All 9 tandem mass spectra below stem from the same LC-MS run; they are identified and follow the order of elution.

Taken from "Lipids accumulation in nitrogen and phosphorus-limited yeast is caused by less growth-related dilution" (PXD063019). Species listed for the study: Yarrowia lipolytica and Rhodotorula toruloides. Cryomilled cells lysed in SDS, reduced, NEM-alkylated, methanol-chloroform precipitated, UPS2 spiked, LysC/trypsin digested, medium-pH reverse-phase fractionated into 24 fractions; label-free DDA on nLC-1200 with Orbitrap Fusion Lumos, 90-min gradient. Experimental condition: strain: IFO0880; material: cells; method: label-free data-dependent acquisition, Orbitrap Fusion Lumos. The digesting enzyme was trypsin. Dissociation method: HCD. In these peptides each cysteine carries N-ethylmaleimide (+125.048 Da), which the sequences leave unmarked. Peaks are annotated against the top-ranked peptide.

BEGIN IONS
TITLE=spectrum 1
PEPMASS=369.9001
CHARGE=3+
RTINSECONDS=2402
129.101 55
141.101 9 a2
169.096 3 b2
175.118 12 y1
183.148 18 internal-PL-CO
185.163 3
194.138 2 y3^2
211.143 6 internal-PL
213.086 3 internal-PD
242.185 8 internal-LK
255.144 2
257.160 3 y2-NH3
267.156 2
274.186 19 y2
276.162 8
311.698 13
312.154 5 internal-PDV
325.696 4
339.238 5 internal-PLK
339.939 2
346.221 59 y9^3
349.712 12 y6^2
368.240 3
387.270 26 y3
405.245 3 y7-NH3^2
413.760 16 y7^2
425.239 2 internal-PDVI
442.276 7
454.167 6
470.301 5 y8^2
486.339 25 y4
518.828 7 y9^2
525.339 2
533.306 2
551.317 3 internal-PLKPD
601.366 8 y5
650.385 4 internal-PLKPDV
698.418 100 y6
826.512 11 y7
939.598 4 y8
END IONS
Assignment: APLKPDVIVR
Estimated confidence: high, 99%
Elemental formula: C51H90N14O13 | Calculated mass: 1106.6812 Da | Precursor mass error: -2.4 ppm | Observed mass: 1106.678 Da

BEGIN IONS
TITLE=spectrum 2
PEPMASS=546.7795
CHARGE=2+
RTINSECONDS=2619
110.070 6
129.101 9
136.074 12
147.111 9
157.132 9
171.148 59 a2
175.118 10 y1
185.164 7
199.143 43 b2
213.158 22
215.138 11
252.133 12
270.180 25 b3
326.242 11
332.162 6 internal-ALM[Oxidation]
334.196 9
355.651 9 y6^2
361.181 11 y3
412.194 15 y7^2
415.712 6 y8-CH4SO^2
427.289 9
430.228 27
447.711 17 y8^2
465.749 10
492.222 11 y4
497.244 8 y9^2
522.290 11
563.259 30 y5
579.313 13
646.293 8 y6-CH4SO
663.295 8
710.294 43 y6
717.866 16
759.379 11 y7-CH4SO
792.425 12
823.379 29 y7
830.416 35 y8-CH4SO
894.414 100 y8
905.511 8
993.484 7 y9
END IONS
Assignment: VVALM[Oxidation]AMGER
Estimated confidence: high, 99%
Elemental formula: C45H81N13O14S2 | Calculated mass: 1091.5467 Da | Precursor mass error: -2.1 ppm | Observed mass: 1091.544 Da

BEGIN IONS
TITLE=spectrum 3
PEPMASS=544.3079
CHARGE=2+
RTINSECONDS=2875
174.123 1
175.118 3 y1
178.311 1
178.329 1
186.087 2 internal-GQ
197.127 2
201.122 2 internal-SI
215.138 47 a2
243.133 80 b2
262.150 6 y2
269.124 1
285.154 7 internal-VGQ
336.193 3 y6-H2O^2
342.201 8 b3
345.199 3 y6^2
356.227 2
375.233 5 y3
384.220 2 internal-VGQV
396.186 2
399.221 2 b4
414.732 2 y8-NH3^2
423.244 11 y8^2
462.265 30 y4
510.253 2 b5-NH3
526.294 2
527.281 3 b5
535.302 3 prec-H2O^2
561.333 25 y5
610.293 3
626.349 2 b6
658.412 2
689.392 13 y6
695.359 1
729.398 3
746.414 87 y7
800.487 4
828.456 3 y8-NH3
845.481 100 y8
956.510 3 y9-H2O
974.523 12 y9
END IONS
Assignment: LEVGQVSISR
Estimated confidence: high, 99%
Elemental formula: C46H82N14O16 | Calculated mass: 1086.6033 Da | Precursor mass error: -1.9 ppm | Observed mass: 1086.601 Da

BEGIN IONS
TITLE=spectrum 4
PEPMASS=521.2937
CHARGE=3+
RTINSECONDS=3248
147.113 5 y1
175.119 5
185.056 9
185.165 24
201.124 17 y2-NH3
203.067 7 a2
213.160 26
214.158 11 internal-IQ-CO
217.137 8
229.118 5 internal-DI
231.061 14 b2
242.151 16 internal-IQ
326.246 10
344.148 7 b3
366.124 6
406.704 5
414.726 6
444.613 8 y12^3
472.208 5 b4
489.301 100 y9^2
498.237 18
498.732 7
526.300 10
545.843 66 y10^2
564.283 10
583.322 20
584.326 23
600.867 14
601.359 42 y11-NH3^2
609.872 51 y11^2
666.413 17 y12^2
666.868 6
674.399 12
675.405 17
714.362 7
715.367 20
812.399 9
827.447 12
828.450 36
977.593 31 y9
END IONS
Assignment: DDIQLPQARPPLAK
Estimated confidence: fairly high, 90%
Elemental formula: C69H116N20O21 | Calculated mass: 1560.8624 Da | Precursor mass error: -2.0 ppm | From protein: Proteophosphoglycan 5 (FGENESH: predicted gene_3.574, A0A0K3CCB3) | Observed mass: 1560.859 Da

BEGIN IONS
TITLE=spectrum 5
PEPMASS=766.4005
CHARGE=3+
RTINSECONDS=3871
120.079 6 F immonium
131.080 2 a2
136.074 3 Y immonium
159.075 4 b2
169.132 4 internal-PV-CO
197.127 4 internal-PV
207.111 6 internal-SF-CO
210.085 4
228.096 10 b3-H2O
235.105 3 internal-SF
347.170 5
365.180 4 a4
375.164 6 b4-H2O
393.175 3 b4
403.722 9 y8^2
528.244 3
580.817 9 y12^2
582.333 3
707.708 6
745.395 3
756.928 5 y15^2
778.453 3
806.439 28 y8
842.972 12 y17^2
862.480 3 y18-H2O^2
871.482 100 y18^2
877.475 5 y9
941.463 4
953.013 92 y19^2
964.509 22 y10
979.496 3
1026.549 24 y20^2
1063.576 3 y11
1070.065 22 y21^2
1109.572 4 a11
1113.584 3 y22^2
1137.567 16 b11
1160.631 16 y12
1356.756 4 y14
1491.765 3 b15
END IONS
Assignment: ASSFYGATRPVPVSAPSFASGIK
Estimated confidence: high, 99%
Elemental formula: C105H161N27O31 | Calculated mass: 2296.1852 Da | Precursor mass error: -2.4 ppm | Observed mass: 2296.180 Da

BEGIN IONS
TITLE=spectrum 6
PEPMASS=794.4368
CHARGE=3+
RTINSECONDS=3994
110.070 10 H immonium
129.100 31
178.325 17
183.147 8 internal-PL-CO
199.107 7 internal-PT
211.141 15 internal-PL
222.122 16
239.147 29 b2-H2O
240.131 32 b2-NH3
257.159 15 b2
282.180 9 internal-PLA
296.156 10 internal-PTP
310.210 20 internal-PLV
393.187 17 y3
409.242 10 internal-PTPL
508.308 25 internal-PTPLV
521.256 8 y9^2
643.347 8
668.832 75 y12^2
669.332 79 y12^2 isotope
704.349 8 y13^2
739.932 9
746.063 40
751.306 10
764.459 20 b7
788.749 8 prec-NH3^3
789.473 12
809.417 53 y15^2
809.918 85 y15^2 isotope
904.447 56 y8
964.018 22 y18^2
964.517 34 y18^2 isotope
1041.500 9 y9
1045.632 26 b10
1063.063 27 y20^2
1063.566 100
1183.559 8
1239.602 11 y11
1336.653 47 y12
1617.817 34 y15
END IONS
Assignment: KQPTPLVPLAPPTHPSLVDSMR
Estimated confidence: fairly high, 90%
Elemental formula: C107H177N29O30S | Calculated mass: 2380.2937 Da | Precursor mass error: -2.1 ppm | Observed mass: 2380.289 Da

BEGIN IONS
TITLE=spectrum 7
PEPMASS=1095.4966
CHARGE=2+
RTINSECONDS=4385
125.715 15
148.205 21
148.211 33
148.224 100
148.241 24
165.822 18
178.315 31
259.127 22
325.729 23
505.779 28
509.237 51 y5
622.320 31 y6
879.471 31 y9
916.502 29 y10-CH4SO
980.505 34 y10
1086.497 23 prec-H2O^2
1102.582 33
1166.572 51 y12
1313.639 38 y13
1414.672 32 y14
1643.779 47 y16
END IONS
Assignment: MLNGMNDTFGETGSLLGGTM[Oxidation]K
Estimated confidence: fairly high, 90%
Elemental formula: C90H148N24O33S3 | Calculated mass: 2188.9803 Da | Precursor mass error: -0.7 ppm | Observed mass: 2188.979 Da

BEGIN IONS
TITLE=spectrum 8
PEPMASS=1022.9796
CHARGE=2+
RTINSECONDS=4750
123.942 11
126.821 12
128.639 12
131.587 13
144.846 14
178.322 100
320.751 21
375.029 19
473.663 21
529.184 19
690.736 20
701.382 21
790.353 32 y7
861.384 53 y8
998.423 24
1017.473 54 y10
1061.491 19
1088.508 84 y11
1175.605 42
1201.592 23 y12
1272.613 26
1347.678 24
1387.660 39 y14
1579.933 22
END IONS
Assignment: SVDENLDAIAGVAGWGEGER
Estimated confidence: fairly high, 90%
Elemental formula: C86H133N25O33 | Calculated mass: 2043.9498 Da | Precursor mass error: -2.5 ppm | Observed mass: 2043.945 Da

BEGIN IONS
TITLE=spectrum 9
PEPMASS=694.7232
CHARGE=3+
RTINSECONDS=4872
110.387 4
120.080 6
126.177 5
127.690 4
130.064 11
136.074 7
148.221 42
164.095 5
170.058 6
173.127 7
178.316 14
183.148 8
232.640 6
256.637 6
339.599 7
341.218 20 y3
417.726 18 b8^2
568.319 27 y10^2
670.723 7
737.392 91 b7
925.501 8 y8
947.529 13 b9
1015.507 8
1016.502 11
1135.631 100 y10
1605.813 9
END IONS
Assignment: SHLLTANPLPLNLDELPPK
Estimated confidence: fairly high, 90%
Elemental formula: C95H156N24O28 | Calculated mass: 2081.1521 Da | Precursor mass error: -2.1 ppm | Observed mass: 2081.148 Da